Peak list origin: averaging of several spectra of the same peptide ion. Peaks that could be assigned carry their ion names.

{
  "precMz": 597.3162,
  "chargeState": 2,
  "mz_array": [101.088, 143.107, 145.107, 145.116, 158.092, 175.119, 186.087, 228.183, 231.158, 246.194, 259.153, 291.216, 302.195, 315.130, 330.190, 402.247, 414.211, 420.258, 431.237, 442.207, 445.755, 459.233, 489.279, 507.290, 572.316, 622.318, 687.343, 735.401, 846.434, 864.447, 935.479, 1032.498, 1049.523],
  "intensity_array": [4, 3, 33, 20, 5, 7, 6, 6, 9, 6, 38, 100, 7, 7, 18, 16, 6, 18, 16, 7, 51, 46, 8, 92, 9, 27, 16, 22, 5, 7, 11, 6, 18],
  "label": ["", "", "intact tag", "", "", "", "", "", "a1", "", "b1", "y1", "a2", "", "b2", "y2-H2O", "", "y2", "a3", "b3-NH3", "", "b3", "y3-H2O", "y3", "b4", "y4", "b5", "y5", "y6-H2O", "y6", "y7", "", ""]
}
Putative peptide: (itraq4)-NAELDSEK(itraq4) [99%]
Mods: an iTRAQ 4-plex tag on the N-terminus and an iTRAQ 4-plex tag on K8 | Chemical formula: C44[13C]6H84N12[15N]2O19 | Share of listed intensity explained: 78% | Bonds covered: 7 of 7

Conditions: This sample is of Arabidopsis thaliana origin. Fragmentation mode: HCD.